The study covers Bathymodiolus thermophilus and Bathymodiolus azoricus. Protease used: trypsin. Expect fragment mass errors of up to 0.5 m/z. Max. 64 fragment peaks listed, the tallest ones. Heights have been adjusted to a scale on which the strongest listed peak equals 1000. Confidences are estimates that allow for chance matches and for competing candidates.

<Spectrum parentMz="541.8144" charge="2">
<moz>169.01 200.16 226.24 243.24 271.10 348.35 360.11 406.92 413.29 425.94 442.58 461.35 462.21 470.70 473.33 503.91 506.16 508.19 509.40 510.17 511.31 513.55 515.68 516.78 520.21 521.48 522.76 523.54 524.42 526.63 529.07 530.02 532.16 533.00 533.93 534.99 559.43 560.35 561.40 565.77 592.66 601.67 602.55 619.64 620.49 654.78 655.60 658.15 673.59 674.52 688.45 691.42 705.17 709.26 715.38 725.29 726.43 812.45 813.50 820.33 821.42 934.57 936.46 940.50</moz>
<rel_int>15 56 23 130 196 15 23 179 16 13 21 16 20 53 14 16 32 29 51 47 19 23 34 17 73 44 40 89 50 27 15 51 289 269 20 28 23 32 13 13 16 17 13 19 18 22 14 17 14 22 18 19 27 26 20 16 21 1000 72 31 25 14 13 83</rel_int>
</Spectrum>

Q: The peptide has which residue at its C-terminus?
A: K = lysine.

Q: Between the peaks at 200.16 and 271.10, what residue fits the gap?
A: The difference is 70.94, which corresponds to alanine (A), residue mass 71.04.

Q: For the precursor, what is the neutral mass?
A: Computed: 1081.614 Da. Method: (m/z − 1.00728) × 2.

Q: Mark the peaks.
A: y(7) 812.45, b(4) 271.10, y(7)²⁺ 406.92, a(4) or y(2)-NH3 243.24, y(9) 940.50, y(7)+i 813.50, b(3) 200.16, y(9)²⁺ 470.70, b(8) 709.26

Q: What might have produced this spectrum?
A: AAGAPIEVNIK (99%)

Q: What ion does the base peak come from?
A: The signal at m/z 812.45 corresponds to y(7), namely the last 7 residues (PIEVNIK), charge 1+.

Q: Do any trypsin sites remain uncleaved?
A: No missed sites.